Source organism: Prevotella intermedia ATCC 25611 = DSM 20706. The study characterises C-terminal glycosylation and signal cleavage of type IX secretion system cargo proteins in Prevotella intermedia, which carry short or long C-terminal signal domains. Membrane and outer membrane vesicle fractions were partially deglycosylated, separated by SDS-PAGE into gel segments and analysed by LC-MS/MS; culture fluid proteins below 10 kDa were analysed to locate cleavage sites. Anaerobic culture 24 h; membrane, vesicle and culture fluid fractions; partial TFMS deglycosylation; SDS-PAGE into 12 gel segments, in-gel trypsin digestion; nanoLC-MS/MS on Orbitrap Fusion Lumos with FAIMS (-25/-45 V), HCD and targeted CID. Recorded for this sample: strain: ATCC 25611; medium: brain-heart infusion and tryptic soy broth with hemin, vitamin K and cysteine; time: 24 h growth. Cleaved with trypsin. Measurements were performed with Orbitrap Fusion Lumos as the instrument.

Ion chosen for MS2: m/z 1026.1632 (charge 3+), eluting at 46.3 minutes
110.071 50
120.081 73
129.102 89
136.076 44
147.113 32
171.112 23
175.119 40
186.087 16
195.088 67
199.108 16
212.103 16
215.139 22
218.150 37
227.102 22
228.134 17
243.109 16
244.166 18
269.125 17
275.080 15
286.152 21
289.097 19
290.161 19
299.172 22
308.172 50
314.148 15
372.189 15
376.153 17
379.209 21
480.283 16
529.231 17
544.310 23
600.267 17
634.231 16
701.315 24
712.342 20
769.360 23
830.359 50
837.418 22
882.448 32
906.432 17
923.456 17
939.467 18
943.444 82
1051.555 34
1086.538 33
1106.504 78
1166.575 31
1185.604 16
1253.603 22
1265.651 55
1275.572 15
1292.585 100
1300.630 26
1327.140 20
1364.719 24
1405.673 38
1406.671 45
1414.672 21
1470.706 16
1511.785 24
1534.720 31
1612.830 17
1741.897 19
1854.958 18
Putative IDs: {"HGIAEGFGIGFVDNKEIWYLETAC[Carbamidomethyl]GHR": 0.99}
Mods: carbamidomethylation on C24 | Formula: C139H202N38O40S | Backbone bonds with an ion: 21 of 26 | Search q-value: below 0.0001 | Neutral mass: 3075.468 Da
Explained peaks: 110.071: immonium H; 120.081: immonium F; 136.076: immonium Y; 171.112: int(GI); 175.119: y1; 195.088: b2; 228.134: int(GIG); 289.097: int(AC[Carbamidomethyl]G); 290.161: b3-18; 308.172: b3; 372.189: int(NKE); 379.209: b4; 529.231: y4; 600.267: y5; 701.315: y6; 712.342: b7; 769.360: b8; 830.359: y7; 882.448: b9; 939.467: b10; 943.444: y8; 1086.538: b11; 1106.504: y9; 1185.604: b12; 1292.585: y10; 1300.630: b13; 1405.673: y11; 1406.671: y11+i; 1414.672: b14; 1534.720: y12